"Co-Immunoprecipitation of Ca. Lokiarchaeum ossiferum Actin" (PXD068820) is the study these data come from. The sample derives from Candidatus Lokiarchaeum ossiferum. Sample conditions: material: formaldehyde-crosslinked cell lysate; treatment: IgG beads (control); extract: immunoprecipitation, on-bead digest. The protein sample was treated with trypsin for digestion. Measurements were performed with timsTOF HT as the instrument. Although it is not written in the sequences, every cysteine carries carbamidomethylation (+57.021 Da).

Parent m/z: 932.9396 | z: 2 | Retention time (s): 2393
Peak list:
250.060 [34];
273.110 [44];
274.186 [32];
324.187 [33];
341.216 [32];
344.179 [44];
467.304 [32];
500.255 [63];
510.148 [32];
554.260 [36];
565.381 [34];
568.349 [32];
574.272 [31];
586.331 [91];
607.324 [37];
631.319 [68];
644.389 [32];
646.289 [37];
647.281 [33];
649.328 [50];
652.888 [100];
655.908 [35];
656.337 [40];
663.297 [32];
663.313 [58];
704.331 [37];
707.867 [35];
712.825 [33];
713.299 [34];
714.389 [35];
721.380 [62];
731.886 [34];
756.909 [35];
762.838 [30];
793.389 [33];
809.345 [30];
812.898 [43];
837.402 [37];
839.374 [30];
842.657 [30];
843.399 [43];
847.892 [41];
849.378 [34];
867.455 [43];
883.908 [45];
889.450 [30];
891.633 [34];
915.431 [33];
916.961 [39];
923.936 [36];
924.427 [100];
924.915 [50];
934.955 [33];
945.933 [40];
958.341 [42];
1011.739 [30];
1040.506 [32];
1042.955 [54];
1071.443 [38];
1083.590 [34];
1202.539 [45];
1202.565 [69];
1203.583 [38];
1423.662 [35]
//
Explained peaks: 924.427 = prec-NH3^2, 586.331 = y5-NH3, 1202.565 = y10, 500.255 = b6, 663.313 = b7, 867.455 = y7, 847.892 = y15^2, 646.289 = b7-NH3, 923.936 = prec-H2O^2, 274.186 = y2, 809.345 = b8-NH3, 839.374 = y15-NH3^2
ID: VAGNTGYYGDTYSLEVR
Posterior probability: 0.90
Modified residues: none
Elemental formula: C82H121N21O29
Share of listed intensity explained: 24%
Bond coverage: 5 of 16
Protein match: Ig-like domain-containing protein (NEF87_000686, A0ABY6HPE0)
Protein positions: 635-651
Protein's organism: Candidatus Lokiarchaeum
Order not shown by the fragments: V1-A2, G3-G6, Y8-D10, T11-E15, V16-R17